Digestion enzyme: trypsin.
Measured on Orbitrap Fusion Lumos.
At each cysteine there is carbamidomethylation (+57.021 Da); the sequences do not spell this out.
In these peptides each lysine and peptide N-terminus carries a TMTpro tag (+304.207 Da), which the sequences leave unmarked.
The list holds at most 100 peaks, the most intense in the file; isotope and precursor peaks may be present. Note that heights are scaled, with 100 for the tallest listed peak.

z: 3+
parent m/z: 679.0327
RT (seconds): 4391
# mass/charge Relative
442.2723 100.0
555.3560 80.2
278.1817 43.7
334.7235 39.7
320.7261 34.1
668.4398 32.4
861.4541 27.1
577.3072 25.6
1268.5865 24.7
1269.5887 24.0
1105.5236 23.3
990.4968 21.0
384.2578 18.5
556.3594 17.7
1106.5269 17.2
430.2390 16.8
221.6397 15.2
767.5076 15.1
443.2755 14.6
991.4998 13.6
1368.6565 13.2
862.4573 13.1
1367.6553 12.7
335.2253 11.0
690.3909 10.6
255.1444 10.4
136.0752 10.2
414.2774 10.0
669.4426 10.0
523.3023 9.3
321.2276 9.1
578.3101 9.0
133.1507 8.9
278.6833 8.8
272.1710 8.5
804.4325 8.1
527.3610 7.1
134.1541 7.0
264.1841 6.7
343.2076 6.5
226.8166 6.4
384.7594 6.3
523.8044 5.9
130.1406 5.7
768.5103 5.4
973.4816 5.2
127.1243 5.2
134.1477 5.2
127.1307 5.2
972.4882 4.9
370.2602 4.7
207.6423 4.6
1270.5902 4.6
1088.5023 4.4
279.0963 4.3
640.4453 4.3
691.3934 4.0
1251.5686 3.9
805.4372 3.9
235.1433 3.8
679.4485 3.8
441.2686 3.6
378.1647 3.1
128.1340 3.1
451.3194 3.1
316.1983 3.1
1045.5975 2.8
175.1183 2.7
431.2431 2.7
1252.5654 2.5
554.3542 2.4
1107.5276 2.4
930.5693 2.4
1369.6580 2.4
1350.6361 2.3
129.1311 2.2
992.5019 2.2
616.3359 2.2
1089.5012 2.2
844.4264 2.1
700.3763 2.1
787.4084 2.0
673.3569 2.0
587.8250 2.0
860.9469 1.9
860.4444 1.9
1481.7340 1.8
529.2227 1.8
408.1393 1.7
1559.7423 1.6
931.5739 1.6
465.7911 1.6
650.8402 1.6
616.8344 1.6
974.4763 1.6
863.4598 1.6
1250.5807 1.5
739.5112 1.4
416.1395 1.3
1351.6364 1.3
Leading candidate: HLIVYDEGNLFSAPR (confidence 99%)
Mods: only the fixed ones | Formula: C87[13C]7H144N22[15N]2O26 | Theoretical neutral mass: 2034.0859 Da | Error: -4.7 ppm | Explained intensity: 89% | Backbone bonds with an ion: 14 of 14 | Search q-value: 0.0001 | Observed mass: 2034.076 Da | Stretches of unproven order: none
Fragment assignments:
m/z 127.1243: tag reporter
m/z 127.1307: tag reporter
m/z 128.1340: tag reporter
m/z 129.1311: tag reporter
m/z 130.1406: tag reporter
m/z 133.1507: tag reporter
m/z 134.1477: tag reporter
m/z 134.1541: tag reporter
m/z 136.0752: imm. Y
m/z 175.1183: y1
m/z 221.6397: b1(2+)
m/z 255.1444: y2-NH3
m/z 272.1710: y2
m/z 278.1817: b2(2+)
m/z 278.6833: b2(2+) M+1
m/z 279.0963: internal YD
m/z 334.7235: b3(2+)
m/z 335.2253: b3(2+) M+1
m/z 343.2076: y3
m/z 378.1647: internal VYD
m/z 384.2578: b4(2+)
m/z 384.7594: b4(2+) M+1
m/z 408.1393: internal YDE
m/z 414.2774: a1
m/z 416.1395: internal DEGN
m/z 430.2390: y4
m/z 431.2431: y4 M+1
m/z 442.2723: b1
m/z 443.2755: b1 M+1
m/z 465.7911: b5(2+)
m/z 523.3023: b6(2+)
m/z 523.8044: b6(2+) M+1
m/z 527.3610: a2
m/z 555.3560: b2
m/z 556.3594: b2 M+1
m/z 577.3072: y5
m/z 578.3101: y5 M+1
m/z 587.8250: b7(2+)
m/z 616.3359: b8(2+)
m/z 616.8344: b8(2+) M+1
m/z 640.4453: a3
m/z 668.4398: b3
m/z 669.4426: b3 M+1
m/z 673.3569: b9(2+)
m/z 690.3909: y6
m/z 691.3934: y6 M+1
m/z 739.5112: a4
m/z 767.5076: b4
m/z 768.5103: b4 M+1
m/z 787.4084: y7-NH3
m/z 804.4325: y7
m/z 805.4372: y7 M+1
m/z 844.4264: y8-NH3
m/z 861.4541: y8
m/z 862.4573: y8 M+1
m/z 863.4598: y8 M+2
m/z 930.5693: b5
m/z 931.5739: b5 M+1
m/z 972.4882: y9-H2O
m/z 990.4968: y9
m/z 991.4998: y9 M+1
m/z 992.5019: y9 M+2
m/z 1045.5975: b6
m/z 1088.5023: y10-NH3
m/z 1089.5012: y10-NH3 M+1
m/z 1105.5236: y10
m/z 1106.5269: y10 M+1
m/z 1107.5276: y10 M+2
m/z 1250.5807: y11-H2O
m/z 1251.5686: y11-NH3
m/z 1252.5654: y11-NH3 M+1
m/z 1268.5865: y11
m/z 1269.5887: y11 M+1
m/z 1270.5902: y11 M+2
m/z 1350.6361: y12-NH3
m/z 1351.6364: y12-NH3 M+1
m/z 1367.6553: y12
m/z 1368.6565: y12 M+1
m/z 1369.6580: y12 M+2